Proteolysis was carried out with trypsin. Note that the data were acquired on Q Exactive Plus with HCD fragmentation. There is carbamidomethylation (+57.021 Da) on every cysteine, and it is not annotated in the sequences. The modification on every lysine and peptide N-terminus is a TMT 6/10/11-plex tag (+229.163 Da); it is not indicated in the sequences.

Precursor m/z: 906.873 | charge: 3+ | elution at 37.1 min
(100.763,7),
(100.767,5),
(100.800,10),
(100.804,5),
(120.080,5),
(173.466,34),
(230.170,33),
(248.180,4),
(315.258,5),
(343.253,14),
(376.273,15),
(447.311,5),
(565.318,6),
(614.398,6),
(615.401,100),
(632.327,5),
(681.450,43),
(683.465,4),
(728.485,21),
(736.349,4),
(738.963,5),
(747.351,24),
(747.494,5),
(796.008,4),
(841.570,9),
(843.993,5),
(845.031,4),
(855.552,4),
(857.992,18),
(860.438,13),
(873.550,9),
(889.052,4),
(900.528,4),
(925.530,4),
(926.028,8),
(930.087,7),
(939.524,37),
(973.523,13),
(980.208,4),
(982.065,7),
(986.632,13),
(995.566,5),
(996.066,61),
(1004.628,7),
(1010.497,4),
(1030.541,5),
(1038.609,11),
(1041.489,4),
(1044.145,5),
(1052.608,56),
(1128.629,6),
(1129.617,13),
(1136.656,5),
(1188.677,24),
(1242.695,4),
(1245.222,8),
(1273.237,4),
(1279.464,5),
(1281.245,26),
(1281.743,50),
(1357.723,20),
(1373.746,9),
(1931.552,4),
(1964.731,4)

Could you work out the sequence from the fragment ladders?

With a charge of 3+, the precursor at m/z 906.873 amounts to 2717.597 Da as a neutral molecule.

y series from the C-terminal end, starting value H2O + H+ (19.018):
y1 376.273: +357.255 = K(+229.16)
y2 447.311: +71.038 = A
y4 615.401: +168.090 = possibly A + P (order not shown)
y5 728.485: +113.084 = L/I
y6 841.570: +113.085 = L/I
y7 1004.628: +163.058 = Y
Whole peptide (MH+) minus the last y ion: 1713.98 = a stretch of undetermined residues

The b ladder begins at 1.007 (a proton) and is read from the N-terminus:
b1 343.253: +342.246 = L/I with the terminal +229.16
b3 632.327: +289.074 = possibly C(+57.02) + E (order not shown)
b4 747.351: +115.024 = D
b5 860.438: +113.087 = L/I
b6 973.523: +113.085 = L/I
b7 1030.541: +57.018 = G
b8 1129.617: +99.076 = V
b9 1242.695: +113.078 = L/I
b10 1357.723: +115.028 = D

Joining the ladders at b 1357.723 and y 1004.628: 357.26 = K(+229.16)

Combined: L[289.074]DLLGVLDKYLL[168.090]AK. These steps give only the mass of each gap. L = Leu or Ile.

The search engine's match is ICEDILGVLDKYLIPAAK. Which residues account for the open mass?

- C[+57.0215]E: calculated 289.073, observed 289.074
- PA: calculated 168.090, observed 168.090
Peptide mass: 2717.601 Da (calculated).

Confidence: 0.99
Explained peaks:
  376.273 y1+
  447.311 y2+
  615.401 y4+
  728.485 y5+
  841.570 y6+
  1004.628 y7+
  681.450 y8++
  738.963 y9++
  845.031 y11++
  873.550 y12++
  930.087 y13++
  986.632 y14++
  1044.145 y15++
  1188.677 y17++
  343.253 b1+
  632.327 b3+
  747.351 b4+
  860.438 b5+
  973.523 b6+
  1030.541 b7+
  1129.617 b8+
  1242.695 b9+
  1357.723 b10+
  857.992 b11++
  939.524 b12++
  996.066 b13++
  1052.608 b14++
  1136.656 b16++
  315.258 a1+
  747.494 int KYLI
  230.170 cleaved tag